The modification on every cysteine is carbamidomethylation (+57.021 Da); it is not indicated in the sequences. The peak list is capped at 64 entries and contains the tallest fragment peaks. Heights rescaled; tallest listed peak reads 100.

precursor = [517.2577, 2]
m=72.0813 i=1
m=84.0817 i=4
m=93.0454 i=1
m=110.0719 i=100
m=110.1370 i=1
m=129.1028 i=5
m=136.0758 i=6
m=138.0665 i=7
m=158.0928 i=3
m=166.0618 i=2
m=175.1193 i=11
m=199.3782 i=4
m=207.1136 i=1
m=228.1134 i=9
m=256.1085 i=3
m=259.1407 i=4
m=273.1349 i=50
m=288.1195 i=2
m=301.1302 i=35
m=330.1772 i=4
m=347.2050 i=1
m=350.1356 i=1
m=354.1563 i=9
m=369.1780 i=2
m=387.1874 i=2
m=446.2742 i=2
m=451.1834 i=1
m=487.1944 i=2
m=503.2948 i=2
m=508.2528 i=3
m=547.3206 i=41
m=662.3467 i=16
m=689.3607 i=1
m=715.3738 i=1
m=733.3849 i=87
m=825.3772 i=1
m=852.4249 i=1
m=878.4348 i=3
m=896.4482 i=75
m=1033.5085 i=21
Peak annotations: 175.12: y1 +R, 347.21: y3 +AT, 446.27: y4 +V, 547.32: y5 +T, 662.35: y6 +D, 733.38: y7 +A, 896.45: y8 +Y, 301.13: b2 +HY, 487.19: b4 +AD, 158.09: y1-NH3, 259.14: y2-NH3, 330.18: y3-NH3, 715.37: y7-H2O, 878.43: y8-H2O, 354.16: b3-H2O, 273.13: a2, 508.25: precursor-H2O 2+, 1033.51: precursor, 288.12: int(ADT), 350.14: int(YAD), 387.19: int(ADTV), 451.18: int(YADT), 72.08: immonium V, 110.07: immonium H, 136.08: immonium Y
Best candidate: HYADTVATR (near certain)
Modifications: none | Chemical formula: C44H68N14O15 | Error: +1.9 ppm | Matched intensity: 92% | Bonds covered: 7 of 8 | Precursor neutral mass: 1032.501 Da

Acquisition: The sample: organism: Treponema phagedenis; material: cell pellet. Digestion was done with trypsin. Instrument | Q Exactive.